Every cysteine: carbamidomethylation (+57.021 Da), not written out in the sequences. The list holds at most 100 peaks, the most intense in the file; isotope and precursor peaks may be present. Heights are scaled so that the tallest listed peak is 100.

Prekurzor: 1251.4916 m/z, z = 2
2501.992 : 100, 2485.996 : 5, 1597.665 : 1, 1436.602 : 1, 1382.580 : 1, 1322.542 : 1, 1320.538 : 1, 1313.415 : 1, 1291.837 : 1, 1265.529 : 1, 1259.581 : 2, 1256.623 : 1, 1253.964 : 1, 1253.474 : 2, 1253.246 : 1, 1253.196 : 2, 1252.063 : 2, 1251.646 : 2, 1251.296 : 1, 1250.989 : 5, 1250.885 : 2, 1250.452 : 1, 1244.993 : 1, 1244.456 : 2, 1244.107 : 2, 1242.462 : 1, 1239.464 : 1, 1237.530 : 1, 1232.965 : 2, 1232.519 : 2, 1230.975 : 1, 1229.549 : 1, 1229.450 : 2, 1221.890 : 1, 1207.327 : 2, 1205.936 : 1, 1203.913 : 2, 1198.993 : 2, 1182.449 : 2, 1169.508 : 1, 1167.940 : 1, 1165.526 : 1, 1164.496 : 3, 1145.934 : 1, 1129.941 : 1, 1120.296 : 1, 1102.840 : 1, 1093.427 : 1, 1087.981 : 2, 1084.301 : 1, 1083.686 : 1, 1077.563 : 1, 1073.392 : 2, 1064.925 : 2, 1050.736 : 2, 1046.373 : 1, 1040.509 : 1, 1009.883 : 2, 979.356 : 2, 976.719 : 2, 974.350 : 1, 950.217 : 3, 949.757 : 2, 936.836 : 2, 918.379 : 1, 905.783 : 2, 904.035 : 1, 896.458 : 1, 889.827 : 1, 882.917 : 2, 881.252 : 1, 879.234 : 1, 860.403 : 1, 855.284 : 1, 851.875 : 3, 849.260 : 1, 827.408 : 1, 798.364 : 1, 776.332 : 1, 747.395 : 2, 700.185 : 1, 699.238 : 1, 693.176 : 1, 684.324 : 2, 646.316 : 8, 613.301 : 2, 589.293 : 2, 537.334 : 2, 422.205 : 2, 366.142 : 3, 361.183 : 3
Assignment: TAALECEMCGGGTSGCDVGVEDAR
Conf.: probable
Molecular formula: C95H156N30O41S4; Mass error: -9.6 ppm; Intensity explained: 52%; Bonds covered: 10 of 23; Source protein: Deoxyribonuclease-2-alpha (LOC106581956, A0A1S3NXA0); Location: 386-409; Order not fixed by the main ion series: T1-A3, E5-C9, S14-C16, D17-V18, V20-E21, D22-R24
Peak annotations:
y3+ 361.183
y5+ 589.293
y6+ 646.316
y8+ 860.403
y20++ 1073.392
y21++ 1129.941
y11+ 1164.496
y12+ 1265.529
y13+ 1322.542
y15+ 1436.602
p+ 2501.992

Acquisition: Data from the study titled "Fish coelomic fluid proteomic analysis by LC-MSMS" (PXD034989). Protease used: trypsin. The spectra were recorded on timsTOF Pro.